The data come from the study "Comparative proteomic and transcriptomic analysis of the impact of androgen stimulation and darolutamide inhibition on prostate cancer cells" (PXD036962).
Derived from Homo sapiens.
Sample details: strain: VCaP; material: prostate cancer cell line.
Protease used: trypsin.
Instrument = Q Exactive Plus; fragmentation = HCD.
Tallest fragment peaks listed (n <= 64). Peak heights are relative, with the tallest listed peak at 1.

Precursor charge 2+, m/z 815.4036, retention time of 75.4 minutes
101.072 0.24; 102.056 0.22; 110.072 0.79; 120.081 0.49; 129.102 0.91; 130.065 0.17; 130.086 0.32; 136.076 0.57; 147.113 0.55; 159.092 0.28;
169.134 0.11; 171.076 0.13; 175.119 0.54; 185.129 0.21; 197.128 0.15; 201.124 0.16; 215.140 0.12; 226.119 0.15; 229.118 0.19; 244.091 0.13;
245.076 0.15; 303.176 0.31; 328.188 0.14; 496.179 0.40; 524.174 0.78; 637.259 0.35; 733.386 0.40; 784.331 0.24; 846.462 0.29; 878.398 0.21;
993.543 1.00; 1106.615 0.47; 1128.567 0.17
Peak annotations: [(175.12, "y1+"), (303.18, "y2+"), (733.39, "y6+"), (846.46, "y7+"), (993.54, "y8+"), (1106.62, "y9+"), (524.17, "b4+"), (637.26, "b5+"), (784.33, "b6+"), (244.09, "a2+"), (496.18, "a4+"), (197.13, "internal LT-H2O"), (201.12, "internal LS"), (215.14, "internal LT"), (101.07, "immonium Q"), (102.06, "immonium E"), (110.07, "immonium H"), (120.08, "immonium F")]
Best match: (fo)-ENDHLFLSLTEQR
Reliability: favoured
Observed mass: 1628.793 Da